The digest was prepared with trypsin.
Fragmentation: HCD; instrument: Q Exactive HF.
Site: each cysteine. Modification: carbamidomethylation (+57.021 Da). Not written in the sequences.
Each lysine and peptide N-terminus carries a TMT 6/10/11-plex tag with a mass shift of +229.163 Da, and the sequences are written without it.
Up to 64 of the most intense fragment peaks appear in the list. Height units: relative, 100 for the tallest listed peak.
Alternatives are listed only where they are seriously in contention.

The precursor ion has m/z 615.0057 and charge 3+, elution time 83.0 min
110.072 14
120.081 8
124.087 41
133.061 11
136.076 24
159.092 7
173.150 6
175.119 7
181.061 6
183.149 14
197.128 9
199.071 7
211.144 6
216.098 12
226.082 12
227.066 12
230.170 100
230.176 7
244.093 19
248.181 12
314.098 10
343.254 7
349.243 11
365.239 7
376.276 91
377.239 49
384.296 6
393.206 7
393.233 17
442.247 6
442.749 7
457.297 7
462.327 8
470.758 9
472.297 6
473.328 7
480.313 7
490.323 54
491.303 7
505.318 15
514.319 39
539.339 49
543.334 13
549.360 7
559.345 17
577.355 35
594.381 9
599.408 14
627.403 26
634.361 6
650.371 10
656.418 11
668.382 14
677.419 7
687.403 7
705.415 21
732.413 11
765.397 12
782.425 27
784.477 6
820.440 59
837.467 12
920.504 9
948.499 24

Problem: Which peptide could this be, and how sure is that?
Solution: FLSQDQINEYK - 99%

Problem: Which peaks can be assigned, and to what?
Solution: {"120.081": "Imm-F", "136.076": "Imm-Y", "216.098": "internal SQ", "230.170": "cleaved tag", "244.093": "internal QD", "349.243": "a1", "376.276": "y1", "377.239": "b1", "462.327": "a2", "490.323": "b2", "539.339": "y2", "549.360": "a3", "559.345": "b3-18", "577.355": "b3", "650.371": "y3-18", "668.382": "y3", "677.419": "a4", "687.403": "b4-18", "705.415": "b4", "765.397": "y4-17", "782.425": "y4", "820.440": "b5", "920.504": "a6", "948.499": "b6"}

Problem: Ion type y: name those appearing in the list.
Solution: y1, y2, y3 and y4.

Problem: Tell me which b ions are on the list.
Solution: b1, b2, b3, b4, b5 and b6.